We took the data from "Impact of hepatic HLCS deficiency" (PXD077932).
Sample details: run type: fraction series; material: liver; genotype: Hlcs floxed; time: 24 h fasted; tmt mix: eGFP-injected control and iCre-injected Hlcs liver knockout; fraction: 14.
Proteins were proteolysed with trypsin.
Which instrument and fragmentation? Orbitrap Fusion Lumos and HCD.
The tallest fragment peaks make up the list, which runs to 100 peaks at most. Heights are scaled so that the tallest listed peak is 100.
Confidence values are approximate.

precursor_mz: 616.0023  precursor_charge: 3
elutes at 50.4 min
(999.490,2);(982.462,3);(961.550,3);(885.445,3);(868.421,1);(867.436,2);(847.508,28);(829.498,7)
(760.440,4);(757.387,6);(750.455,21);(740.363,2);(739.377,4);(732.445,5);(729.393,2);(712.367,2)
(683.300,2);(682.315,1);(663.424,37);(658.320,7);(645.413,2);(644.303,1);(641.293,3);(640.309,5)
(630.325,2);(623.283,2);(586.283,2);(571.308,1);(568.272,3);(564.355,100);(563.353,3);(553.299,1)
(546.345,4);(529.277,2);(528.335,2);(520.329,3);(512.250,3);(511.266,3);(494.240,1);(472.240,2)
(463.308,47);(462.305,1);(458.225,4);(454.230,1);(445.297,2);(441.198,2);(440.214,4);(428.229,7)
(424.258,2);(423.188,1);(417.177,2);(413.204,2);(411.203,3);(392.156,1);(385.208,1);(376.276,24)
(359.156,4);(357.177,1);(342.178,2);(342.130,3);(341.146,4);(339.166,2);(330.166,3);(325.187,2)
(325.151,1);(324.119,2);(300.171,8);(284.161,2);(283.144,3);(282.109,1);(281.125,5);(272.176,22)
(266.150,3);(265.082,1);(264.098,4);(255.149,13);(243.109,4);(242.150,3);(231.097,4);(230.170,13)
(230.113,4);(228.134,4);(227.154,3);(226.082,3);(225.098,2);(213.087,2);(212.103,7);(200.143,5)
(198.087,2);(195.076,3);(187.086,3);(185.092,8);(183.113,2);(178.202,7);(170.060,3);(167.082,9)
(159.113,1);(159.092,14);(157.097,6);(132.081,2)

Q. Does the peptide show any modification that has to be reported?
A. Yes, list a TMT 6/10/11-plex tag on K14.

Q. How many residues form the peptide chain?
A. It contains 14 residues.

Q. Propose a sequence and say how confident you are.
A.
- WLQTEVQNPSVTSK(+229.16) (99%)

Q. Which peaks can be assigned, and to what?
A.
y3	564.355
y2	463.308
y4	663.424
y6	847.508
y1	376.276
a2	272.176
y5	750.455
W immonium	159.092
whole tag	230.170
internal-PS-H2O	167.082
b2	300.171
internal-PS	185.092
y6-H2O	829.498
b3	428.229
b5	658.320
internal-NP	212.103
internal-PS-CO	157.097
b6	757.387
y5-H2O	732.445
b5-H2O	640.309
internal-TE	231.097
internal-QN	243.109
internal-QT	230.113
internal-QTE	359.156
y3-H2O	546.345
internal-QTEV	458.225
internal-QTE-H2O	341.146
internal-VQ	228.134
b6-H2O	739.377
internal-PSV-H2O	266.150
b7	885.445
b4-NH3	512.250
y7	961.550
internal-TEV	330.166
b4-H2O	511.266
b8-NH3	982.462
b5-NH3	641.293
internal-LQ	242.150
b3-NH3	411.203
y4-H2O	645.413
y6^2+	424.258
internal-TE-H2O	213.087
b6-NH3	740.363
b8	999.490
b4	529.277
internal-PSV	284.161
b7-H2O	867.436
internal-EVQ-H2O	339.166
a5	630.325
internal-LQTE	472.240
y2-H2O	445.297
internal-VQN	342.178
a6	729.393
internal-PSVT	385.208
internal-EVQ	357.177
b7-NH3	868.421

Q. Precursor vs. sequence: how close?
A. By calculation the m/z is 616.0018, which means an error of +0.8 ppm.

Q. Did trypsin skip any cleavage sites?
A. The peptide contains none.

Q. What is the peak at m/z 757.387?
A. Ion b6 is the peak at m/z 757.387: the first 6 residues (WLQTEV), charge 1+.

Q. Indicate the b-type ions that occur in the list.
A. b2, b3, b4, b5, b6, b7 and b8.